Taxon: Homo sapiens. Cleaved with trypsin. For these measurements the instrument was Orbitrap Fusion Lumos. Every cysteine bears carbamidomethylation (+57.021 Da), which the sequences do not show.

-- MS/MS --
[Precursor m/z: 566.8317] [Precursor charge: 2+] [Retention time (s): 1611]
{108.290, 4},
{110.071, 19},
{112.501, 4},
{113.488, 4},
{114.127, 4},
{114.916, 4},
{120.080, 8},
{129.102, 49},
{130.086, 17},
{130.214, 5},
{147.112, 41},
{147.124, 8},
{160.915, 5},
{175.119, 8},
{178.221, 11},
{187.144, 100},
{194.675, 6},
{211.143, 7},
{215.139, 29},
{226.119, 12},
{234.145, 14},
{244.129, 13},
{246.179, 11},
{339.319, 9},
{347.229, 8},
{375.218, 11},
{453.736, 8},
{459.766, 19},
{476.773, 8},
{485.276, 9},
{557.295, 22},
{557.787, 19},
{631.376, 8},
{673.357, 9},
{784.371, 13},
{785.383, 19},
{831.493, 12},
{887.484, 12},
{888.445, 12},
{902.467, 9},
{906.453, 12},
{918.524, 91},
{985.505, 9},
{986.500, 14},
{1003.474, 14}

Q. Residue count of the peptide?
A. Its length is 10 residues.

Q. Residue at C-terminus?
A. K, lysine.

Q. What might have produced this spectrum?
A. {"TISSLKQEVK": 0.99}

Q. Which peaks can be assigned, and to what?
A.
- 129.102: y1-18
- 130.086: y1-17
- 147.112: y1
- 187.144: a2
- 215.139: b2
- 246.179: y2
- 459.766: y8(2+)
- 485.276: y4-18
- 631.376: y5
- 831.493: y7
- 887.484: b8
- 918.524: y8

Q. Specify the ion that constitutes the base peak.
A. m/z 187.144 is labelled a2, which refers to the first 2 residues (TI), charge 1+, minus CO.

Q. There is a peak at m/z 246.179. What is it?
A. m/z: 246.179 | Ion: y2 | Description: the last 2 residues (VK), charge 1+